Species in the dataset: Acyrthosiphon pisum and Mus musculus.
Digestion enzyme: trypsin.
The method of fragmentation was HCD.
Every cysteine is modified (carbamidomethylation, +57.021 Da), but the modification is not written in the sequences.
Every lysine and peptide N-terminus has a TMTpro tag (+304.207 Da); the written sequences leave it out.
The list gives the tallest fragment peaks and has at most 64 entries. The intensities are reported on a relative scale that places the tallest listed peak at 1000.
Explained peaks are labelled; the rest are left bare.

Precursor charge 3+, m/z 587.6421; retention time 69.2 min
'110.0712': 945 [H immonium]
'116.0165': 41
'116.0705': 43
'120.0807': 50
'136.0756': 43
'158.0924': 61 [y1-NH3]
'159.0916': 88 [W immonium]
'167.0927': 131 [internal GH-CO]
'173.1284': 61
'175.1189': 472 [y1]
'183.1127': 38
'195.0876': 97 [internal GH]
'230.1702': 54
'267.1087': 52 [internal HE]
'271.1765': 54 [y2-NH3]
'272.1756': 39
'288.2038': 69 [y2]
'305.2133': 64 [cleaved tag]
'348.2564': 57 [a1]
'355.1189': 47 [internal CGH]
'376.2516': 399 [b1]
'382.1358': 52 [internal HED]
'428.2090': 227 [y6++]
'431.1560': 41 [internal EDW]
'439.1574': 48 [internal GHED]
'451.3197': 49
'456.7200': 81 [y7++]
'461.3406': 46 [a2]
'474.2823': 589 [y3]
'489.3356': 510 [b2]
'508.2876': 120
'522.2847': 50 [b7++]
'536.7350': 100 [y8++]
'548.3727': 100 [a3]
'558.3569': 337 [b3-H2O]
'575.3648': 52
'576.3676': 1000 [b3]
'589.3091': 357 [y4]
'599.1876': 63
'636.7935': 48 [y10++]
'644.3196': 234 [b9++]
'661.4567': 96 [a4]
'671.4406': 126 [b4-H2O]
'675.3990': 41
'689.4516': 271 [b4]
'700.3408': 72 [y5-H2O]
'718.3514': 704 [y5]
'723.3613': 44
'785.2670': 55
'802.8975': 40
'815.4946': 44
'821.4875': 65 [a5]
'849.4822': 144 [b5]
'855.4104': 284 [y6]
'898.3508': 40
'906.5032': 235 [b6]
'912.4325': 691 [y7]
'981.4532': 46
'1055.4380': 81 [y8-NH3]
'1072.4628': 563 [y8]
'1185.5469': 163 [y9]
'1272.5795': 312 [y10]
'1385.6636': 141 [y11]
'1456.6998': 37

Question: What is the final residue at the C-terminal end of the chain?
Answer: Arginine, written R.

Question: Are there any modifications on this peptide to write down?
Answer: The answer is no.

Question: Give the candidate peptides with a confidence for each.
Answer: ALSLCGHEDWIR (0.99)

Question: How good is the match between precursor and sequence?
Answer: Against the calculated m/z of 587.6406, the error is +2.5 ppm.

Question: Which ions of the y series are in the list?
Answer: y1, y2, y3, y4, y5, y6, y7, y8, y9, y10 and y11.

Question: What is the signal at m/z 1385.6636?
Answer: m/z 1385.6636 is labelled y11, which refers to the last 11 residues (LSLCGHEDWIR), charge 1+.